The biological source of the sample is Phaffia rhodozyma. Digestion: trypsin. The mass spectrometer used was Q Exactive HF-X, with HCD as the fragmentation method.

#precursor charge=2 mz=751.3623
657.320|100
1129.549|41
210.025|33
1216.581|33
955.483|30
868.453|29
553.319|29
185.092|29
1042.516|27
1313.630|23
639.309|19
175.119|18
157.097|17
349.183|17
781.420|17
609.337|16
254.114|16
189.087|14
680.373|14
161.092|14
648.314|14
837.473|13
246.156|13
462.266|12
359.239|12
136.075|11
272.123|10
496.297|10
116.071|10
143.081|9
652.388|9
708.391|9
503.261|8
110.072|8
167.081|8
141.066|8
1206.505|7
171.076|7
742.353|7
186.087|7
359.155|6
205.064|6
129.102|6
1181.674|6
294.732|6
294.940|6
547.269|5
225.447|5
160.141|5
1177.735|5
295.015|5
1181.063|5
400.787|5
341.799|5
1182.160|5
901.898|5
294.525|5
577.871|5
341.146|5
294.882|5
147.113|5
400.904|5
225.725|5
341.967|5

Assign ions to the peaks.
internal PS-CO 157.10 | a2 161.09 | internal PS-H2O 167.08 | b2-H2O 171.08 | y1 175.12 | internal PS 185.09 | b2 189.09 | internal PSS-H2O 254.11 | internal PSS 272.12 | y3 349.18 | internal PSSS 359.16 | y4 462.27 | y5 609.34 | y13-H2O(2+) 648.31 | y13(2+) 657.32 | y6 680.37 | parent-H2O(2+) 742.35 | y7 781.42 | y8 868.45 | y9 955.48 | y10 1042.52 | y11 1129.55 | y12 1216.58 | y13 1313.63

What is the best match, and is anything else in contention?
STPSSSSSTAFLSSR
ID confidence: 99%

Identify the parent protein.
Disrupter of silencing SAS10 (A0A0F7SM45), residues 517 to 531.